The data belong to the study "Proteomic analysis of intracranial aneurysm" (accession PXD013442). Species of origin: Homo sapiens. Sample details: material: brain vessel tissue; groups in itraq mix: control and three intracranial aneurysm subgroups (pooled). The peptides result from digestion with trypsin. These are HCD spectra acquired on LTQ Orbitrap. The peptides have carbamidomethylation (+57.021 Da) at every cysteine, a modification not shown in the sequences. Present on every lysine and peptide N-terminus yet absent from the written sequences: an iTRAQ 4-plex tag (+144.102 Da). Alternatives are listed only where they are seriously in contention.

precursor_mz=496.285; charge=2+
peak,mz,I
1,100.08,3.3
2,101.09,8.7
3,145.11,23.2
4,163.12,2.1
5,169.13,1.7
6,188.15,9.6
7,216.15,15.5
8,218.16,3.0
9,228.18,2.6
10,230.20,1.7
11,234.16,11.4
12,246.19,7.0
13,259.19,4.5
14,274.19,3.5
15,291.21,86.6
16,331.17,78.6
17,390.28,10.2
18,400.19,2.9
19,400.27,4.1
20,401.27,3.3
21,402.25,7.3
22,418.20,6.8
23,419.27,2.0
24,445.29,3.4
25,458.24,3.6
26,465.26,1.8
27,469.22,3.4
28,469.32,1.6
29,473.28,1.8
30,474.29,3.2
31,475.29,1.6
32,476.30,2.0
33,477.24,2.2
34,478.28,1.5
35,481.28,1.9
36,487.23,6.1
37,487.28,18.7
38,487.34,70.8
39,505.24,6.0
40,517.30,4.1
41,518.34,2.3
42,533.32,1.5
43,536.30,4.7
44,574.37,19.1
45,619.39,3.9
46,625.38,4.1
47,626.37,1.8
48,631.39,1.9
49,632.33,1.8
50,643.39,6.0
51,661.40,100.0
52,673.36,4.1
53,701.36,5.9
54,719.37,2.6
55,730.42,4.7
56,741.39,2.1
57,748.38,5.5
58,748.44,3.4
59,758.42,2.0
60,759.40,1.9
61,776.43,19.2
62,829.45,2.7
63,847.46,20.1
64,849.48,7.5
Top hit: ADSSPVK
Confidence: 99%
PTMs: only the fixed ones
Chemical formula: C37[13C]6H74N10[15N]2O14
Calculated monoisotopic mass: 990.5589 Da
Bond coverage: 6 of 6
Neutral mass: 990.555 Da
Residues the ladder does not order: none
Fragment matches:
| m/z | ion |
|---|---|
| 661.40 | y5 |
| 291.21 | y1 |
| 331.17 | b2 |
| 487.34 | y3 |
| 145.11 | whole tag |
| 776.43 | y6 |
| 574.37 | y4 |
| 487.28 | prec-H2O++ |
| 216.15 | b1 |
| 390.28 | y2 |
| 188.15 | a1 |
| 418.20 | b3 |
| 487.23 | b4-H2O |
| 505.24 | b4 |
| 643.39 | y5-H2O |
| 701.36 | b6 |
| 673.36 | a6 |
| 274.19 | y1-NH3 |
| 400.19 | b3-H2O |
| 477.24 | a4 |
| 758.42 | y6-H2O |
| 759.40 | y6-NH3 |
| 469.32 | y3-H2O |